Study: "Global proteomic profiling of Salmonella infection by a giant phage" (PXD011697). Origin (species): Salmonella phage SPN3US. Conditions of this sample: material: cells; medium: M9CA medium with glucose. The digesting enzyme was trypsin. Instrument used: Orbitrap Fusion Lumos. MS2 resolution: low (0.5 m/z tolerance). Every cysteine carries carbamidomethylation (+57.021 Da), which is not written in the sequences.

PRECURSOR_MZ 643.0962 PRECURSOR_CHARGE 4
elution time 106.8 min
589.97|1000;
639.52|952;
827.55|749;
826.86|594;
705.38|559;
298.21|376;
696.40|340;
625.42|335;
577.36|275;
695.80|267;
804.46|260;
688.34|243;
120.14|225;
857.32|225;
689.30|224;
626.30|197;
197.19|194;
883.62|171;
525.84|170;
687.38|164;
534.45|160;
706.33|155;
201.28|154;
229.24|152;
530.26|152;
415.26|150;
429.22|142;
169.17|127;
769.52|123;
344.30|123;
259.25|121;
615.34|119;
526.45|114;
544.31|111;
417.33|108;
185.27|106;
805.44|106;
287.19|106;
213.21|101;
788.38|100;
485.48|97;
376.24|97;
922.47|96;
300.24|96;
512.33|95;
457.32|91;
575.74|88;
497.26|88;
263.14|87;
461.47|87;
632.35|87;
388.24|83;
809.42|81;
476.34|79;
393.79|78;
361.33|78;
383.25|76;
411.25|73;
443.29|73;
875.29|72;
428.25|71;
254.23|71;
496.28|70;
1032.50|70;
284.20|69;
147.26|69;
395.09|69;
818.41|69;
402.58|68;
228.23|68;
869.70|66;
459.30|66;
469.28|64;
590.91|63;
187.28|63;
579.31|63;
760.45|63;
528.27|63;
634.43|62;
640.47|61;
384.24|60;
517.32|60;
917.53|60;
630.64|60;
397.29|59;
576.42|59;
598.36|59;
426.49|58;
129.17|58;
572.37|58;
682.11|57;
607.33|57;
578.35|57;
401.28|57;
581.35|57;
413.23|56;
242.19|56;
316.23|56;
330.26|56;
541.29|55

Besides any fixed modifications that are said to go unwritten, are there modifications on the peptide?
No, nothing to report.

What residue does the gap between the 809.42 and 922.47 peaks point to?
Measured gap 113.05 versus residue mass 113.08: a match to leucine or isoleucine (L/I).

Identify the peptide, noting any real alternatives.
ATDRDHLLQQVLFDLVQTDTIK 0.99

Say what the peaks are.
immonium F (120.14), y1-H2O (129.17), y1 (147.26), y2-H2O (242.19), y3 (361.33), y4 (476.34), b9(2+) (525.84), b5-H2O (541.29), y5 (577.36), y5 isotope (578.35), b10(2+) (589.97), b11(2+) (639.52), b12(2+) (695.80), b6 or y12(2+) (696.40), y6 (705.38), y6 isotope (706.33), b13(2+) (769.52), y7 (804.46), y7 isotope (805.44), b7 (809.42), b14(2+) (826.86), b15(2+) (883.62), y8 (917.53), b8 (922.47)

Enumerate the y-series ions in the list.
y1, y3, y4, y5, y6, y7 and y8.

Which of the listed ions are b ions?
b7, b8, b9, b10, b11, b12, b13, b14 and b15.

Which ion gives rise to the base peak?
The peak at m/z 589.97 is the ion b10(2+), which here means the first 10 residues (ATDRDHLLQQ), charge 2+.

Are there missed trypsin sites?
1, on the C-terminal side of R4.